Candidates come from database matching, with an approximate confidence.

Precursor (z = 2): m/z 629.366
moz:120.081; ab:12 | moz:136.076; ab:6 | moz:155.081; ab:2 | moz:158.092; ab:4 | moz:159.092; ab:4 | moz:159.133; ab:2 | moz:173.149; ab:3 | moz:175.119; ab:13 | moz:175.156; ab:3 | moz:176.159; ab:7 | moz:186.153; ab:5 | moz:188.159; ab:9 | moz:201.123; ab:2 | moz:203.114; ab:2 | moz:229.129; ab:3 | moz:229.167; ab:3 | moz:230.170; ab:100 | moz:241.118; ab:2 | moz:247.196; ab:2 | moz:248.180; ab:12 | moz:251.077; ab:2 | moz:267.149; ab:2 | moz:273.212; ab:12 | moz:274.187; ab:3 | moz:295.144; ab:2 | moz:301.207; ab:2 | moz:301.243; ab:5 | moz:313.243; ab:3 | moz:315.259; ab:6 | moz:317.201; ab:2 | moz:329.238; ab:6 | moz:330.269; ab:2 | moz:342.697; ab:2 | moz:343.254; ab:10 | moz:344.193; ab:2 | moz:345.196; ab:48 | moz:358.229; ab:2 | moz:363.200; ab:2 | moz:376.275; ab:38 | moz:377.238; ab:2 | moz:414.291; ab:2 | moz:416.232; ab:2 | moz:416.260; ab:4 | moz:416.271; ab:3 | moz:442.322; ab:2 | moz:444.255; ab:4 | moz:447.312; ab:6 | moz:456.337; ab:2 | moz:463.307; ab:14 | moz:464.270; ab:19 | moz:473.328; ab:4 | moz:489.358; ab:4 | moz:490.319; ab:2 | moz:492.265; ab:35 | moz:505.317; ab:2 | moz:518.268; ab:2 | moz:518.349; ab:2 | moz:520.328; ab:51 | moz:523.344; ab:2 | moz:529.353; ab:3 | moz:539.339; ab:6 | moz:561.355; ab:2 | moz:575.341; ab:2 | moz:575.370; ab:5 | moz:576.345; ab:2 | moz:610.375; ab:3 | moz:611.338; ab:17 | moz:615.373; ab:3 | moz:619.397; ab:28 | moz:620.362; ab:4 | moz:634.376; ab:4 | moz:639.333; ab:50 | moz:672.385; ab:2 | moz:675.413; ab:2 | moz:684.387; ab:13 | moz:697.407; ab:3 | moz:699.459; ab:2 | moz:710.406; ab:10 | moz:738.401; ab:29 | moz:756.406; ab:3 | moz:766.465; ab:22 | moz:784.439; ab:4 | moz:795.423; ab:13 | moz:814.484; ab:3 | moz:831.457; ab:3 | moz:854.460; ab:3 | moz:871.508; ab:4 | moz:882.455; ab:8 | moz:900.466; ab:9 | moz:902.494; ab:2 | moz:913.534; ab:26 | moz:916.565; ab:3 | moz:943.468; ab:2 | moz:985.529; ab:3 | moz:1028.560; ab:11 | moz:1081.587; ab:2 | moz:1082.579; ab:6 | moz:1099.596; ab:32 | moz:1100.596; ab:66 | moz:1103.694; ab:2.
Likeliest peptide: [TMT6plex]-DFFVGSK[TMT6plex] [99%]
Monoisotopic mass: 1256.7171 Da
Share of listed intensity explained: 58%
Bond coverage: 6 of 6
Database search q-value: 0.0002
Species: Drosophila melanogaster
Matched peaks: 120.081 is Imm-F, 230.170 is tag ion, 267.149 is internal FF-CO, 295.144 is internal FF, 317.201 is a1, 345.196 is b1, 376.275 is y1, 463.307 is y2, 464.270 is a2, 492.265 is b2, 520.328 is y3, 611.338 is a3, 619.397 is y4, 620.362 is prec-H2O++, 639.333 is b3, 710.406 is a4, 738.401 is b4, 766.465 is y5, 795.423 is b5, 854.460 is a6, 882.455 is b6, 913.534 is y6

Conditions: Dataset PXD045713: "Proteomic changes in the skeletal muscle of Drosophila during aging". Organism: Drosophila melanogaster. Conditions of this sample: run type: fraction series; strain: w1118; material: thorax (skeletal muscle), male; mixed conditions: age 1 week and 8 weeks; fraction: 1. Digestion: trypsin. Precursors were fragmented using HCD; instrument: Orbitrap Fusion.